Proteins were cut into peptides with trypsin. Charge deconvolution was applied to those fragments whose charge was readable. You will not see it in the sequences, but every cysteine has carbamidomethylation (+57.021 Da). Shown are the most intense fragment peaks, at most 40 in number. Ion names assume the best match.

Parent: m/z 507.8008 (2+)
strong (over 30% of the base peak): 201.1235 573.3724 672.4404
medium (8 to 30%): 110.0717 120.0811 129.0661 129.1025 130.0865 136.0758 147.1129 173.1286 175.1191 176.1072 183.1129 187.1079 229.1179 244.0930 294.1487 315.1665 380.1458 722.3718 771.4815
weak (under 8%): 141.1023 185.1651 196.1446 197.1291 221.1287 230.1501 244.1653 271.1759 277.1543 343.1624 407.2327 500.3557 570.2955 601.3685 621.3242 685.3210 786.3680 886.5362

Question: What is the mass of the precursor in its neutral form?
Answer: Neutral mass = 2 × (m/z − 1.00728) = 1013.587 Da.

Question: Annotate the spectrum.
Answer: 672.4404 [y6]; 573.3724 [y5]; 244.0930 [b3]; 175.1191 [y1]; 129.0661 [b2]; 315.1665 [a4]; 343.1624 [b4]; 886.5362 [y8]; 271.1759 [y2-NH3]

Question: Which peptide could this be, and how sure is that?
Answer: GADVVSVVLR
Match confidence: firm